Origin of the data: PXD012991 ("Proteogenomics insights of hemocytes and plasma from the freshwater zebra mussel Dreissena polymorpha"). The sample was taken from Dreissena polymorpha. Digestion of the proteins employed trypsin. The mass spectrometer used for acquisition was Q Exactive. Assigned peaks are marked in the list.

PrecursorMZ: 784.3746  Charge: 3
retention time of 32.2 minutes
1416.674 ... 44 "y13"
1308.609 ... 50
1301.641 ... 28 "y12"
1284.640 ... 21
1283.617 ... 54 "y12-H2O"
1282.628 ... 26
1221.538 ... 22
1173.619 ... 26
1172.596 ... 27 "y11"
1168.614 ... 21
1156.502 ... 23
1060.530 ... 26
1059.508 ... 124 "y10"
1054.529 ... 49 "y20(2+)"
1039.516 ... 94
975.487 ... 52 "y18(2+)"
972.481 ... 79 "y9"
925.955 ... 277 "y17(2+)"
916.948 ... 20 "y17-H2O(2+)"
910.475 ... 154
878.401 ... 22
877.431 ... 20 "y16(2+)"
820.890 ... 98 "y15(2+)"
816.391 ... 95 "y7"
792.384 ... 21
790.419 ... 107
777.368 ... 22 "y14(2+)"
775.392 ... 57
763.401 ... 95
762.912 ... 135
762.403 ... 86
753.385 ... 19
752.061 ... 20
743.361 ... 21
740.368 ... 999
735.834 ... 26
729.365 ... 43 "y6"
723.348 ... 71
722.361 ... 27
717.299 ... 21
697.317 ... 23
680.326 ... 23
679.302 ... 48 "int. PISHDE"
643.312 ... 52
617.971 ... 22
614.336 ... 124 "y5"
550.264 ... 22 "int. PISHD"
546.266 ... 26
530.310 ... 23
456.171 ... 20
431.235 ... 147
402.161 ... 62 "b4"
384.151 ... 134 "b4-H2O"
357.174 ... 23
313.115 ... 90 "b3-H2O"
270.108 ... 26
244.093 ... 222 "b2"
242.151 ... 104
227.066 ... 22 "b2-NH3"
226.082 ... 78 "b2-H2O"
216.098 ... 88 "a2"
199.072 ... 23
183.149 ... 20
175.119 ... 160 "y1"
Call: NESAVPISHDELSGVSDSSHKR [0.90]
Chemical formula: C96H155N31O38 | Error: -5.5 ppm | Cleavages seen: 15 of 21 | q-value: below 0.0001 | Neutral mass: 2350.102 Da | Order not shown by the fragments: N1-E2, S3-A4, G14-V15, S18-K21